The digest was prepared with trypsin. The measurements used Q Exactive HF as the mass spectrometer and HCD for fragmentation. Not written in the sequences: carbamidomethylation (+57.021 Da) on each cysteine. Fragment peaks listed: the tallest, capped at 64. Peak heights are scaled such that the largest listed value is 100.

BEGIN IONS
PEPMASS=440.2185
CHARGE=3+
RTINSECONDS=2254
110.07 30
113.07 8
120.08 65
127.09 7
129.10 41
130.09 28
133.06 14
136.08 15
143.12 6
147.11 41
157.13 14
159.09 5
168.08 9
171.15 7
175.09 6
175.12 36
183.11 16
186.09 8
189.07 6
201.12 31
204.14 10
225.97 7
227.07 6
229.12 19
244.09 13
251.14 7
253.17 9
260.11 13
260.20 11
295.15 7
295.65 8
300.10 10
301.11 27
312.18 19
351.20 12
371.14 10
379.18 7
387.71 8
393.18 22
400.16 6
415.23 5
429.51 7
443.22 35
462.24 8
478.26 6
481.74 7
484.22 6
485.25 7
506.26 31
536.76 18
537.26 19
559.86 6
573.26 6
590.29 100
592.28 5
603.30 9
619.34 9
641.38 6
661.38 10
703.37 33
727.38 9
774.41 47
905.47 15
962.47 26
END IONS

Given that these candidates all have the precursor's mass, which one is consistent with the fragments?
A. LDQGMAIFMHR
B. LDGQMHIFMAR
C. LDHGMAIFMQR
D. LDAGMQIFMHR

LDQGMAIFMHR, choice A. In terms of matched b and y ions, the counts are 11 for A, 6 for B, 3 for C and 9 for D.

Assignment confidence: 0.99
Identified fragments:
110.07  H immonium
120.08  F immonium
175.12  y(1)
186.09  internal-QG
189.07  internal-GM
201.12  a(2)
229.12  b(2)
244.09  internal-DQ
260.11  internal-GMA
295.15  y(2)-17
295.65  y(4)^2+
301.11  internal-DQG
312.18  y(2)
387.71  y(6)^2+
443.22  y(3)
481.74  y(8)^2+
537.26  y(9)-17^2+
573.26  y(4)-17
590.29  y(4)
703.37  y(5)
774.41  y(6)
962.47  y(8)